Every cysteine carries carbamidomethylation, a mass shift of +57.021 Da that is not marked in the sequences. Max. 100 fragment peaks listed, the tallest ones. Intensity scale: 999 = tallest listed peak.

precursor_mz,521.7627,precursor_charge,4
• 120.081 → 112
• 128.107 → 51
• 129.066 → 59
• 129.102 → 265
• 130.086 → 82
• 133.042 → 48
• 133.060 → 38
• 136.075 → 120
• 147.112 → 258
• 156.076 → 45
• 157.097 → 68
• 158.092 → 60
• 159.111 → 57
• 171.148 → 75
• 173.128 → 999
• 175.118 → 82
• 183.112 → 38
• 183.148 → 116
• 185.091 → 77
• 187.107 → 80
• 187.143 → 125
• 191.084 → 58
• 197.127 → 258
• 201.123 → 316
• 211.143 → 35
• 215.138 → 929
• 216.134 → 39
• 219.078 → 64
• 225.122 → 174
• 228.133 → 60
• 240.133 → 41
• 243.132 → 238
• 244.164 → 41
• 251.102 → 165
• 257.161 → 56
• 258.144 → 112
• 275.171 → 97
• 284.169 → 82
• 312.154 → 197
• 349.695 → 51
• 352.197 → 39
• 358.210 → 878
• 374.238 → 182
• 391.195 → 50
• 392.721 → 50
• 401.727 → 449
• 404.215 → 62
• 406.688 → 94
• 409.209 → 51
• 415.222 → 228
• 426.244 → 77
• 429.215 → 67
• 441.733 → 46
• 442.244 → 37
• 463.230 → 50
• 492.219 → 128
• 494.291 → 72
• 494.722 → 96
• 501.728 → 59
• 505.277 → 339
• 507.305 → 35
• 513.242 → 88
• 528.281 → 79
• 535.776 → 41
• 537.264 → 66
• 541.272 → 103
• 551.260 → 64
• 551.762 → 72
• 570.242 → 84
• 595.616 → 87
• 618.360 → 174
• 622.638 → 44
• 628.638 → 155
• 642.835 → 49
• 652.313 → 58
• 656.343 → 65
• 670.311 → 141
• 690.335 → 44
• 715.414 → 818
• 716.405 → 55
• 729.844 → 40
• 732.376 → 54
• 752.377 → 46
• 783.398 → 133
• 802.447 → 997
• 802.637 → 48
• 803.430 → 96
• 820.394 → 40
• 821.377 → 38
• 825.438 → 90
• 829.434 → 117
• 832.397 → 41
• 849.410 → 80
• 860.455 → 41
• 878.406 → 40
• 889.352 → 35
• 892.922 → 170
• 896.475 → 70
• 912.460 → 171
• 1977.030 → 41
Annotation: 147.112 = y1, 284.169 = y2, 426.244 = y4, 541.272 = y5, 670.311 = y6, 783.398 = y7, 896.475 = y8, 849.410 = y14++, 892.922 = y15++, 595.616 = y15+++, 628.638 = y16+++, 201.123 = b2, 129.102 = y1-H2O, 130.086 = y1-NH3, 183.112 = b2-H2O, 821.377 = b14-NH3++, 173.128 = a2, 136.075 = Imm-Y
Likeliest peptide: TVVSDEKYHELLEDAAHK
How sure: very strong, 99%
Modifications: none | Precursor mass error: -0.2 ppm | Share of listed intensity explained: 24% | Bond coverage: 10 of 17 | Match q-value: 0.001 | Organism: Caenorhabditis elegans | Residues whose order the peaks leave open: T1-V2, D5-E10

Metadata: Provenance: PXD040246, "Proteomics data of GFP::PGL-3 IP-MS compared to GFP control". The biological source of the sample is Caenorhabditis elegans. Sample details: material: embryos; treatment: heat stress (26 °C); extract: GFP-Trap immunoprecipitation. Proteolysis was carried out with trypsin. Peptides were fragmented with HCD and the spectra were recorded on Orbitrap Exploris 480.